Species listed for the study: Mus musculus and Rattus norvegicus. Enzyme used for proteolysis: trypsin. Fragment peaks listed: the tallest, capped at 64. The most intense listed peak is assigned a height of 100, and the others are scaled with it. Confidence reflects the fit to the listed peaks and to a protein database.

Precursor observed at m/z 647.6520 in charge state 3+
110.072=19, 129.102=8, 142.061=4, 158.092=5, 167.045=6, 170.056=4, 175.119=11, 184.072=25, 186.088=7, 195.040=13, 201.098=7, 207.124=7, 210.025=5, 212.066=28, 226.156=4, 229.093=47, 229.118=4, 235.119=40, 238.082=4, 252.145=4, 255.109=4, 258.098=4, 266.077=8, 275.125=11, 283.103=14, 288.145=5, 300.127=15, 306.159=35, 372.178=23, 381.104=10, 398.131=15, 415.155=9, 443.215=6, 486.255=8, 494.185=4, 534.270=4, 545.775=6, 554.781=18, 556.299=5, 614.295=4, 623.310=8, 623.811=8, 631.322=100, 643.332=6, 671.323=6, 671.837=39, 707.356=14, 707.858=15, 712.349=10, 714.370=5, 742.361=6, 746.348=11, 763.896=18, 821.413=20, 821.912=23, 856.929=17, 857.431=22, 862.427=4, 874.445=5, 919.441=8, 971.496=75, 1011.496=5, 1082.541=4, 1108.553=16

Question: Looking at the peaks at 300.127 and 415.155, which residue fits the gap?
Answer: The gap is 115.028, which matches aspartate (D), residue mass 115.027.

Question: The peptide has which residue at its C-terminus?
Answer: Arginine, written R.

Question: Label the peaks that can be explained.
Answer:
ion	m/z
immonium H	110.072
y1-NH3	158.092
y1	175.119
NA internal	186.088
a2	201.098
PH-CO internal	207.124
b2-NH3	212.066
PK internal	226.156
b2	229.093
DL internal	229.118
PH internal	235.119
HH internal	275.125
b3-NH3	283.103
b3	300.127
y2	306.159
PHH internal	372.178
b4-NH3	398.131
b4	415.155
APHH internal	443.215
y8++	486.255
y4	534.270
y9-H2O++	545.775
y9++	554.781
y5-NH3	614.295
y10++	623.310
y10++ 13C	623.811
y5	631.322
y11++	671.837
y12++	707.356
y12++ 13C	707.858
PHHPKD internal	712.349
y6	746.348
y13++	763.896
y14++	821.413
y14++ 13C	821.912
y15++	856.929
y15++ 13C	857.431
y7	874.445
y8	971.496
y9	1108.553

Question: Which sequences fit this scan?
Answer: NNADLAPHHPKDPVEMR
Posterior probability: 0.99

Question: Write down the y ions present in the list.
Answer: y1, y2, y4, y5, y6, y7, y8, y9, y10, y11, y12, y13, y14 and y15.

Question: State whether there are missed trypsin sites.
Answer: 1, located after K11.

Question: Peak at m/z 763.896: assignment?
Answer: That peak, m/z 763.896, is y13++: the last 13 residues (LAPHHPKDPVEMR), charge 2+.

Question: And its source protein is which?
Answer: Receptor-type tyrosine-protein phosphatase S (Ptprs, B0V2N1, Mus musculus), residues 1301 to 1317; it is shared, with other genes numbering 3.